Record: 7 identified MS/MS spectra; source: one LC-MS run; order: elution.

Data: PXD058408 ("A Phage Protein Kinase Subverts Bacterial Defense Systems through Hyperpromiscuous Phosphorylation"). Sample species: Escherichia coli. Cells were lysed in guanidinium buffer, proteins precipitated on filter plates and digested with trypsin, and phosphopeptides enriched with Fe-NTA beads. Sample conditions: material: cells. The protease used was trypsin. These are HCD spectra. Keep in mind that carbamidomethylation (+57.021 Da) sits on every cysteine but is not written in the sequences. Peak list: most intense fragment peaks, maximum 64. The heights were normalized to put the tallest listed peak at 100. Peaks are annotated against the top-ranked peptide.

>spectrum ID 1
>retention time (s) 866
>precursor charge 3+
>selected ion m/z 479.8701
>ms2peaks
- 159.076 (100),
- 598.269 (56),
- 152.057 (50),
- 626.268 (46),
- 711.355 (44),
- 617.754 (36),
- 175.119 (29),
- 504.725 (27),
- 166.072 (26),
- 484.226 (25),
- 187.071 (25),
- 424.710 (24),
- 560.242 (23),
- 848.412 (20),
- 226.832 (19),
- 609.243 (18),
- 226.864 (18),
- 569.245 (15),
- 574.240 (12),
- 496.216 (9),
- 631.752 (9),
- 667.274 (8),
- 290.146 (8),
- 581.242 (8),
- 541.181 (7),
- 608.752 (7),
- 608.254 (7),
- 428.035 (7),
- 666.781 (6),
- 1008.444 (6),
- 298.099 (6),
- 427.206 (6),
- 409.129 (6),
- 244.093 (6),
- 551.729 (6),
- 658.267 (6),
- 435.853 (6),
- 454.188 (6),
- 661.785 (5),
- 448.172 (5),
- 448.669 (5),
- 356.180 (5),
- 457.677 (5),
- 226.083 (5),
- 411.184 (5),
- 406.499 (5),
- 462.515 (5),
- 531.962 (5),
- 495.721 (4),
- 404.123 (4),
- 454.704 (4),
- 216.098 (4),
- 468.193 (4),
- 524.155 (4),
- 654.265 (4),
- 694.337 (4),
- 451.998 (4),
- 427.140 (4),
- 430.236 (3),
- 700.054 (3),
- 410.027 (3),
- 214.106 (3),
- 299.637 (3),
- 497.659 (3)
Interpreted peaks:
175.12,y1 +R
290.15,y2 +D
427.21,y3 +H
214.11,y3^2
484.23,y4 +G
598.27,y5 +N
299.64,y5^2
711.36,y6 +L
356.18,y6^2
848.41,y7 +H
424.71,y7^2
1008.44,y8 +C
504.73,y8^2
569.25,y9^2 +E
626.27,y10^2 +N
661.79,y11^2 +A
187.07,b2 +DA
581.24,y5-NH3
495.72,y8-H2O^2
496.22,y8-NH3^2
560.24,y9-H2O^2
617.75,y10-NH3^2
159.08,a2
216.10,internal NE-CO
226.08,internal NE-H2O
244.09,internal NE
298.10,internal CH
404.12,internal NEC
409.13,internal ECH-H2O
427.14,internal ECH
541.18,internal NECH
Call: DANECHLNGHDR (firm)
Order taken from the database: none

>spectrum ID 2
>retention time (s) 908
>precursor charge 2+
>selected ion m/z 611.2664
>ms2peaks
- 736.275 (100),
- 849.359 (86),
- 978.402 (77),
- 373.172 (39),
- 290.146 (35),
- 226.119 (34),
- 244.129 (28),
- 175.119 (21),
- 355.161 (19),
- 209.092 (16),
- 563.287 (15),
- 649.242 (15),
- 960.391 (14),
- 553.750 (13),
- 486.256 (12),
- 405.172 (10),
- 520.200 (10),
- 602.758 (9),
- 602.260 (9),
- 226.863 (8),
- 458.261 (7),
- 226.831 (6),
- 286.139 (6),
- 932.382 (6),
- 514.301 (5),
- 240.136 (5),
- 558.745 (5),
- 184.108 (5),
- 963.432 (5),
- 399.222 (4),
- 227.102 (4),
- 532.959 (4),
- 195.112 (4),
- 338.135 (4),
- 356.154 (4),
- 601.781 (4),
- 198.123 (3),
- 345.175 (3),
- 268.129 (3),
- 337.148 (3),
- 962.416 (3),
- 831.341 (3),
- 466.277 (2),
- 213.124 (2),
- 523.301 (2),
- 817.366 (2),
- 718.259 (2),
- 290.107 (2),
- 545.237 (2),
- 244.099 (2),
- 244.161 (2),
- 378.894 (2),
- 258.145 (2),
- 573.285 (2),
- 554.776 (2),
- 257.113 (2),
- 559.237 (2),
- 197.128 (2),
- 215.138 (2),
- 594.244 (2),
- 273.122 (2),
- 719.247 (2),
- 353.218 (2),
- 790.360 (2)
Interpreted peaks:
175.12,y1 +R
290.15,y2 +D
405.17,y3 +D
520.20,y4 +D
649.24,y5 +E
736.28,y6 +S
849.36,y7 +I
978.40,y8 +E
553.75,y9^2 +K
244.13,b2 +DK
373.17,b3 +E
486.26,b4 +I
573.29,b5 +S
932.38,b8 +EDD
273.12,y2-NH3
718.26,y6-H2O
719.25,y6-NH3
831.34,y7-H2O
960.39,y8-H2O
545.24,y9-NH3^2
226.12,b2-H2O
227.10,b2-NH3
355.16,b3-H2O
345.18,a3
458.26,a4
602.26,precursor-H2O^2
240.14,internal KE-H2O
258.15,internal KE
602.76,precursor-H2O^2 iso1
Call: DKEISEDDDR (firm)
Order taken from the database: none

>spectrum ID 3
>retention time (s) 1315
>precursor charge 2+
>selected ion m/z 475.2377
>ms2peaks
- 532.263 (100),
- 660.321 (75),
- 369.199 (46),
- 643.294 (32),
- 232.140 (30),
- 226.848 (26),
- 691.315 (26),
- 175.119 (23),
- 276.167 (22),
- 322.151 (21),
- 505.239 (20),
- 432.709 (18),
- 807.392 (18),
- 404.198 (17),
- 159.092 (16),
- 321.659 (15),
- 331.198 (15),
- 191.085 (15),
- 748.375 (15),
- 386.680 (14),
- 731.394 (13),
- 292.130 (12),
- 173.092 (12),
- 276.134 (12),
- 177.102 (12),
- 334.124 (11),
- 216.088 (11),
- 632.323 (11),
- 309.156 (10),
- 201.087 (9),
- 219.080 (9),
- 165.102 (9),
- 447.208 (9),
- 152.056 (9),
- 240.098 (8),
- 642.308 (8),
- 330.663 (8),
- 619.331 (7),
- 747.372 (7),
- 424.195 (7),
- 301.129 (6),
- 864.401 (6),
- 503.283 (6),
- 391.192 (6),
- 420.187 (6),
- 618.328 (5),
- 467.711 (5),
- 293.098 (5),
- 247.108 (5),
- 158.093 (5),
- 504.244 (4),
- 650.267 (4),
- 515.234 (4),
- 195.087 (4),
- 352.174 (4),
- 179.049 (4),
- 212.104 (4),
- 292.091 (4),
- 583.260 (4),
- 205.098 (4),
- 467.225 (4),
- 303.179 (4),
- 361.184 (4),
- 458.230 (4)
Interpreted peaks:
331.20,y3 +PSK
503.28,y5 +TA
632.32,y6 +E
731.39,y7 +V
219.08,b2 +SM
191.09,a2
Call: SMVETAPSK (good)
Order taken from the database: S1-M2, T5-A6, P7-K9
Further peaks fit a co-eluting peptide: SGFQYHGR, charge 2, m/z 476.23; its peaks: y1 175.12, y2 232.14, b3 292.13, y3 369.20, b4 420.19, y4 532.26, y5 660.32, y6 807.39

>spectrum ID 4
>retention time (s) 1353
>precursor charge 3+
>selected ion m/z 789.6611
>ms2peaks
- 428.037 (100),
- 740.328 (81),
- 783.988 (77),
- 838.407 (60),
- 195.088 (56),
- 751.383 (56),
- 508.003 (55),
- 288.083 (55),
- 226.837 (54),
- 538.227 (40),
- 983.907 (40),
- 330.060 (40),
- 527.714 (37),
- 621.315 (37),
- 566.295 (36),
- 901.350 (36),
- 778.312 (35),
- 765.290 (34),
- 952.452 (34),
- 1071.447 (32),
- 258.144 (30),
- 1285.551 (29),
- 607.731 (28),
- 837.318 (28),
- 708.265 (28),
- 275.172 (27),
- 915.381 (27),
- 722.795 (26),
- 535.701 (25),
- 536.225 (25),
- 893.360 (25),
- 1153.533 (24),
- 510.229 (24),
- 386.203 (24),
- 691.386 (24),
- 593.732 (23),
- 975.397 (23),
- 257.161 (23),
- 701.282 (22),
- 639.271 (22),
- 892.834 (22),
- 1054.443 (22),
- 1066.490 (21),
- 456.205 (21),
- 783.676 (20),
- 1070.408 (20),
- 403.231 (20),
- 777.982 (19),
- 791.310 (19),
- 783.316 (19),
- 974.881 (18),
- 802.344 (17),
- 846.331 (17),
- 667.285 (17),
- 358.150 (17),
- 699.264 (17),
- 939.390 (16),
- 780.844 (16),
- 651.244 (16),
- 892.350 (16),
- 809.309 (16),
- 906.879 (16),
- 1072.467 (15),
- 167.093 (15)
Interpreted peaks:
275.17,y2 +QK
403.23,y3 +Q
566.30,y4 +Y
751.38,y6 +GQ
838.41,y7 +S
952.45,y8 +N
1066.49,y9 +N
1153.53,y10 +S
783.32,y13^2 +HDC
915.38,y15^2 +TY
983.91,y16^2 +H
288.08,b3 +GDD
538.23,b5 +LH
639.27,b6 +T
802.34,b7 +Y
939.39,b8 +H
1054.44,b9 +D
527.71,b9^2
607.73,b10^2 +C
651.24,b11^2 +S
708.27,b12^2 +N
765.29,b13^2 +N
837.32,b15^2 +SG
901.35,b16^2 +Q
257.16,y2-H2O
258.14,y2-NH3
386.20,y3-NH3
906.88,y15-NH3^2
975.40,y16-NH3^2
699.26,b12-H2O^2
892.35,b16-H2O^2
892.83,b16-NH3^2
510.23,a5
783.99,precursor-NH3^3
Call: GDDLHTYHDCSNNSGQYQQK (firm)
Order taken from the database: G1-D3, Q19-K20

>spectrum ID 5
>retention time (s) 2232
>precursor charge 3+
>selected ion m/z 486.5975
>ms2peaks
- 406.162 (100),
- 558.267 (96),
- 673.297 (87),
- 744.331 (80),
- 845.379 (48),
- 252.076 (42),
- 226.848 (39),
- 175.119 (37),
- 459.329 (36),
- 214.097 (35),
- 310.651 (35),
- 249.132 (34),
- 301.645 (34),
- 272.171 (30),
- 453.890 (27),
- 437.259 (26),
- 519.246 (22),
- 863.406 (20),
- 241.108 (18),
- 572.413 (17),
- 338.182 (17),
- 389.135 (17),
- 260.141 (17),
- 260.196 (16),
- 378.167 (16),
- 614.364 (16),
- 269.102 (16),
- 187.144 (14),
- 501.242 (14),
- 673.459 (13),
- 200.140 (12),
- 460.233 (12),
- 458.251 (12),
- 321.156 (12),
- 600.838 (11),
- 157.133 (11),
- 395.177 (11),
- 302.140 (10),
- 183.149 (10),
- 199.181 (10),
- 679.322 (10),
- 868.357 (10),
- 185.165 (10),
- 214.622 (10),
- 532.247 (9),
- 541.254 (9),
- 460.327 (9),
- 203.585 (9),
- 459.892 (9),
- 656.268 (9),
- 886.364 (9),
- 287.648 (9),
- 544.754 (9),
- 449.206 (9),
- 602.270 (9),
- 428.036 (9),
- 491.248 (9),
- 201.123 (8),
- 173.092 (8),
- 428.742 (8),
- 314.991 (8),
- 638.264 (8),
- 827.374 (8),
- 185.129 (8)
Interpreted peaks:
260.20,y2 +IK
459.33,y4 +AK
572.41,y5 +I
673.46,y6 +T
600.84,y11^2
395.18,b3 +AWH
656.27,b6 +SSS
886.36,b8 +ET
638.26,b6-H2O
868.36,b8-H2O
Call: AWHSSSETIAKIK (good)
Order taken from the database: A1-W2, A10-K11, I12-K13

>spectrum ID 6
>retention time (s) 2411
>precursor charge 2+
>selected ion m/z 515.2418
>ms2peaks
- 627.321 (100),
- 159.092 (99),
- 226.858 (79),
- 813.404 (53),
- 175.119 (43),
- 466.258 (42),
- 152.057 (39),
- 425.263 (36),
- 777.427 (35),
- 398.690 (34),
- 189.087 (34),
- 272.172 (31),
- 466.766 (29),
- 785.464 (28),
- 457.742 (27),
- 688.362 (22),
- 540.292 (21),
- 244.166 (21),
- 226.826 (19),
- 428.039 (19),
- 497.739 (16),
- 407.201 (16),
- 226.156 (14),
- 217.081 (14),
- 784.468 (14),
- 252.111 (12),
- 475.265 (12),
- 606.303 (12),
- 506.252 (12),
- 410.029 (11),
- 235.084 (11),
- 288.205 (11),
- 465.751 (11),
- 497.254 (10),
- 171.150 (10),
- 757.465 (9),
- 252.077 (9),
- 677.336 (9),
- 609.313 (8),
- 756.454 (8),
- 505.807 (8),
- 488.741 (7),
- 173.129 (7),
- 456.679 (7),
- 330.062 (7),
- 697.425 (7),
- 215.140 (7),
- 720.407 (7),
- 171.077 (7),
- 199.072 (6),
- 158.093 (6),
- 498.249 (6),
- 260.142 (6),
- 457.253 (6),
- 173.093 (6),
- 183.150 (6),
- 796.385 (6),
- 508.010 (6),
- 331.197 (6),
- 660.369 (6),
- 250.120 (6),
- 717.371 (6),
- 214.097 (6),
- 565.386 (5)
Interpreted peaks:
175.12,y1 +R
288.21,y2 +I
425.26,y3 +H
540.29,y4 +D
627.32,y5 +S
813.40,y6 +W
407.20,y6^2
217.08,b2 +DT
158.09,y1-NH3
609.31,y5-H2O
796.39,y6-NH3
398.69,y6-NH3^2
199.07,b2-H2O
189.09,a2
159.09,imm(W)
Call: DTWSDHIR (firm)
Order taken from the database: D1-T2

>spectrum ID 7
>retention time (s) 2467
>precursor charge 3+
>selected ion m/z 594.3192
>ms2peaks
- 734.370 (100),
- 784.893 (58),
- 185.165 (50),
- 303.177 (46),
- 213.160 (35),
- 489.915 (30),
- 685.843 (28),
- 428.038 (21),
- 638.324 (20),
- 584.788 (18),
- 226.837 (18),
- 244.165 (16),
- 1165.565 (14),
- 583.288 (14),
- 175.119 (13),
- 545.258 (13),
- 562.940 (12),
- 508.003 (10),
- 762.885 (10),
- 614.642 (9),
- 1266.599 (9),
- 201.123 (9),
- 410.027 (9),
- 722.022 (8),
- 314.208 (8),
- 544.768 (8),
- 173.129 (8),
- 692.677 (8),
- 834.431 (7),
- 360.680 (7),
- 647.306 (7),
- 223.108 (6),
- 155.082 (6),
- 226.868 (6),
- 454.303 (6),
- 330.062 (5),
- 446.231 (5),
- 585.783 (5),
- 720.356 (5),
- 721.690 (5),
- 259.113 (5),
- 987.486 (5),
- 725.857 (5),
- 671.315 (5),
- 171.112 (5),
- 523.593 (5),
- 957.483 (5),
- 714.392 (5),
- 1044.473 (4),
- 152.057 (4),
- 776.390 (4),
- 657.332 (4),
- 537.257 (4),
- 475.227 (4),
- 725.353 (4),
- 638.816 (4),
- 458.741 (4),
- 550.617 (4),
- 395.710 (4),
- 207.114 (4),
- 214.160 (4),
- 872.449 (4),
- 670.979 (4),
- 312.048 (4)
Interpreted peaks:
175.12,y1 +R
303.18,y2 +Q
475.23,y4 +GD
1044.47,y10
657.33,y12^2 +IR
685.84,y13^2 +G
734.37,y14^2 +P
489.92,y14^3
784.89,y15^2 +T
834.43,y16^2 +V
213.16,b2 +LV
314.21,b3 +T
725.86,y14-NH3^2
185.17,a2
155.08,internal PG
171.11,internal GI
173.13,internal VT-CO
201.12,internal VT
214.16,b2 iso1
Call: LVTPGIRPQGSEAGDQR (firm)
Order taken from the database: I6-R7, P8-A13, G14-D15